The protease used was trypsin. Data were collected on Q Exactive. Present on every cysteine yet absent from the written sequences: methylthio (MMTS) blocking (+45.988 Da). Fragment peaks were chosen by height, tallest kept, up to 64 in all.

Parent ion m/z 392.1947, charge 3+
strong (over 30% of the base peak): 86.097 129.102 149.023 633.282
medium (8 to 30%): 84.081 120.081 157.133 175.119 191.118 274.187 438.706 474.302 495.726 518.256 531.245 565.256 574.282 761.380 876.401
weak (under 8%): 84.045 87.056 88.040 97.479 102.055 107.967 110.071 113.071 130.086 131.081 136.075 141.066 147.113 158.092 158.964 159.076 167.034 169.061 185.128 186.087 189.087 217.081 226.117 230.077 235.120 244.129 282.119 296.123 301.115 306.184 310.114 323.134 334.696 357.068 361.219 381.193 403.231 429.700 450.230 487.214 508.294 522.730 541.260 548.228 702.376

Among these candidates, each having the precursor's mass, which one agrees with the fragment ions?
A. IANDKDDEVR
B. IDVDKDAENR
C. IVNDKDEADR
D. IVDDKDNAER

IANDKDDEVR (A). Totals of matched b and y ions: 12 for A, 2 for B, 2 for C and 2 for D.

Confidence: confident, 99%
Peak labels: 86.097 (imm. L/I), 633.282 (y5), 531.245 (y9^2), 274.187 (y2), 84.081 (imm. K-17), 175.119 (y1), 518.256 (y4), 157.133 (a2), 761.380 (y6), 495.726 (y8^2), 876.401 (y7), 438.706 (y7^2), 381.193 (y6^2), 403.231 (y3), 185.128 (b2), 487.214 (y8-17^2), 186.087 (int(AN)), 158.092 (y1-17), 84.045 (imm. E-18), 522.730 (y9-17^2), 102.055 (imm. E), 88.040 (imm. D), 244.129 (int(DK)), 230.077 (int(ND)), 301.115 (int(AND)), 87.056 (imm. N), 429.700 (y7-18^2)